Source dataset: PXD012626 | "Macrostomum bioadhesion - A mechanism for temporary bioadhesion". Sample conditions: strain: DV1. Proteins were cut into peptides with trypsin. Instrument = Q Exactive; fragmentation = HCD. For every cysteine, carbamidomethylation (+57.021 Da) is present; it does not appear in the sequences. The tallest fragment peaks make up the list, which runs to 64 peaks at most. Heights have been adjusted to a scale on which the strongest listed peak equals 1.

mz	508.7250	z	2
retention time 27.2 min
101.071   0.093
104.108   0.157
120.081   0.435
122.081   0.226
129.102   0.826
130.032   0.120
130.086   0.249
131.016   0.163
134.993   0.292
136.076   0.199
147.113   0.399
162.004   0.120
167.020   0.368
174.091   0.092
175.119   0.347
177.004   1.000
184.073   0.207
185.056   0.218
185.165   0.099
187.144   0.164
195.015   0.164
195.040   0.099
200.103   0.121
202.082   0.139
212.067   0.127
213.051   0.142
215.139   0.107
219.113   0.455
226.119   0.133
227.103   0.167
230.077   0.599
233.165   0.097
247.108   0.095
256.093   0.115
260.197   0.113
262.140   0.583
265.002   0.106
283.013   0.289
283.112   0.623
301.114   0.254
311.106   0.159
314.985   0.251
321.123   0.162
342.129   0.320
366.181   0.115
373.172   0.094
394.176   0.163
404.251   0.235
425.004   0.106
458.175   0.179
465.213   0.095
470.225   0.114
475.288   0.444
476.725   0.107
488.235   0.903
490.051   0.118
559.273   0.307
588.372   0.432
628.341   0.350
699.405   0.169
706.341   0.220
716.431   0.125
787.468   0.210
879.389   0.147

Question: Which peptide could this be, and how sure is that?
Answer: M[+15.9949]YFAPEDK
Confidence: high

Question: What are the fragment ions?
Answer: 147.113 y1 | 262.140 y2 | 488.235 y4 | 559.273 y5 | 706.341 y6 | 311.106 b2 | 458.175 b3 | 129.102 y1-18 | 130.086 y1-17 | 373.172 y3-18 | 470.225 y4-18 | 247.108 b2-64 | 394.176 b3-64 | 465.213 b4-64 | 283.112 a2 | 476.725 p-64^2+ | 342.129 internal PED | 120.081 F immonium | 136.076 Y immonium
Apparently also in the isolation window: DNAQLAGSLK, charge 2, m/z 508.77; its peaks: 230.077 b2 | 260.197 y2 | 301.114 b3 | 404.251 y4 | 475.288 y5 | 588.372 y6 | 716.431 y7 | 787.468 y8